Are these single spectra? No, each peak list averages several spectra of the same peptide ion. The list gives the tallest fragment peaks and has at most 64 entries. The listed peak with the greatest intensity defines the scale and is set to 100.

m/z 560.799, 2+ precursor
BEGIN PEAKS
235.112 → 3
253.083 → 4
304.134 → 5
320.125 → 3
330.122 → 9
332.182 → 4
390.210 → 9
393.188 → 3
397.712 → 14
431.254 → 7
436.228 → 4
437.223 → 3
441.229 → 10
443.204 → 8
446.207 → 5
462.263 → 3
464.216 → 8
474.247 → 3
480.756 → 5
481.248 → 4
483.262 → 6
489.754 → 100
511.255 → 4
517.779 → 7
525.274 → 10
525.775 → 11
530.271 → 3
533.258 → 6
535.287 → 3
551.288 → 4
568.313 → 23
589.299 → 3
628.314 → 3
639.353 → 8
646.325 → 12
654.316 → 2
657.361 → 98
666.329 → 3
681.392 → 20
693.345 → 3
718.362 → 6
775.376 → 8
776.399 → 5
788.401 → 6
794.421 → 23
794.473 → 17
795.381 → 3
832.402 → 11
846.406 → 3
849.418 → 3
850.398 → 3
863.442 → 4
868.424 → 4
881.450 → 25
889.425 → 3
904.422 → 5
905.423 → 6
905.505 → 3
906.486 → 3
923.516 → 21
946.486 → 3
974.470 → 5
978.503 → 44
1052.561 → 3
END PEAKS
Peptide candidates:
1. AAPSHPGLGWK (99%)
Mods: none; Formula: C52H77N15O13; Order not fixed by the main ion series: P6-L8
Matched peaks: {"489.75": "y9(2+)", "657.36": "y6", "978.50": "y9", "881.45": "y8", "794.42": "y7", "397.71": "y7(2+)", "525.78": "y10(2+) M+1", "525.27": "y10(2+)", "441.23": "y8(2+)", "390.21": "y3", "464.22": "b5", "788.40": "b9", "446.21": "b5-H2O", "974.47": "b10", "511.26": "int. PGLGW", "863.44": "y8-H2O", "436.23": "a5", "589.30": "int. PSHPGL", "393.19": "int. APSH", "235.11": "int. HP", "946.49": "a10"}

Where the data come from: The sample was sourced from Zea mays. Note that fragmentation was by CID.